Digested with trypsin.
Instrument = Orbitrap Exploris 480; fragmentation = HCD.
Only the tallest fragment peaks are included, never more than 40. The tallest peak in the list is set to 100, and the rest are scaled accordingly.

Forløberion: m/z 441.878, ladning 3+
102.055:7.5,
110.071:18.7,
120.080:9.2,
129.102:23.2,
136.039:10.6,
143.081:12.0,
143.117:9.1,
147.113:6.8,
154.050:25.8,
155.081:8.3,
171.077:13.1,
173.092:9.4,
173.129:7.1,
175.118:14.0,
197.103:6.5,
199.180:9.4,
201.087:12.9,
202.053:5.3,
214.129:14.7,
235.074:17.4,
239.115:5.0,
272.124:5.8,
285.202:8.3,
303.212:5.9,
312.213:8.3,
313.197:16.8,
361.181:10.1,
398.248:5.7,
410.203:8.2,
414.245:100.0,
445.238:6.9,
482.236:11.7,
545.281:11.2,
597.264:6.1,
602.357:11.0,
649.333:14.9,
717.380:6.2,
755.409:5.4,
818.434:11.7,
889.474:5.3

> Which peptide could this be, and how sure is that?
SM[Oxidation]AEATDGLEKR (prob. 99%)

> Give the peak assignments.
y1 = 175.118 | y2 = 303.212 | y5 = 602.357 | y6 = 717.380 | y7 = 818.434 | y8 = 889.474 | y8^2 = 445.238 | y10^2 = 545.281 | b2 = 235.074 | y2-H2O = 285.202 | y3-H2O = 414.245 | b2-CH4SO = 171.077 | int AEA = 272.124 | imm E = 102.055

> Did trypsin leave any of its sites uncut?
Missed sites: 1, after K11.

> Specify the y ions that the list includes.
y1, y2, y5, y6, y7, y8 and y10.